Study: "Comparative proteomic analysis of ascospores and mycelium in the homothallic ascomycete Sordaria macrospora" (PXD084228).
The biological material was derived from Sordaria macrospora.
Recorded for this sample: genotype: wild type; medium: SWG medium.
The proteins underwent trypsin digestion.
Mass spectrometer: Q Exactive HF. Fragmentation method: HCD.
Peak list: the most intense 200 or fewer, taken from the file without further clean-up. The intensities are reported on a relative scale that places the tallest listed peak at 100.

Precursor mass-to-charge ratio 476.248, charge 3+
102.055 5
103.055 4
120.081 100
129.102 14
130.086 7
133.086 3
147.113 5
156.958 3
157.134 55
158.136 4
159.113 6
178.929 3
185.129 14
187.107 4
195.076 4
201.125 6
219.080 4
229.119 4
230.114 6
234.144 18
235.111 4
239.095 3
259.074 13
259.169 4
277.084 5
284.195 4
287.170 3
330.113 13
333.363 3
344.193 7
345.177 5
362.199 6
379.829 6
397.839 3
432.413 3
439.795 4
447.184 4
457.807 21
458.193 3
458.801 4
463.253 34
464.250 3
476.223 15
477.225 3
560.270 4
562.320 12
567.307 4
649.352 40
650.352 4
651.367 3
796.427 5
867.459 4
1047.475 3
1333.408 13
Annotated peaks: y1 147.113; y2 234.144; y3 362.199; y4 463.253; y5 562.320; y6 649.352; y7 796.427; y8 867.459; b2 185.129; b3 284.195; b5 560.270; y1-H2O 129.102; y1-NH3 130.086; y3-H2O 344.193; y3-NH3 345.177; a2 157.134; SV-CO internal 159.113; SV internal 187.107; VT internal 201.125; M[+15.9949]A internal 219.080; VE internal 229.119; TQ internal 230.114; EM[+15.9949]-H2O internal 259.074; EM[+15.9949] internal 277.084; immonium E 102.055; immonium F 120.081; a2 isotope 158.136; y6 isotope 650.352
Putative peptide: ALVEM[+15.9949]AFSVTQSK 99%
Modifications: oxidation on M5
Elemental formula: C62H103N15O21S
Calculated monoisotopic mass: 1425.7174 Da
Bonds covered: 10 of 12
From protein: Transketolase-like pyrimidine-binding domain-containing protein (SMACR_04160, A0A8S8ZP83)
Residues: 448-460
Neutral mass: 1425.722 Da
Residues whose order the peaks leave open: A1-L2, E4-M5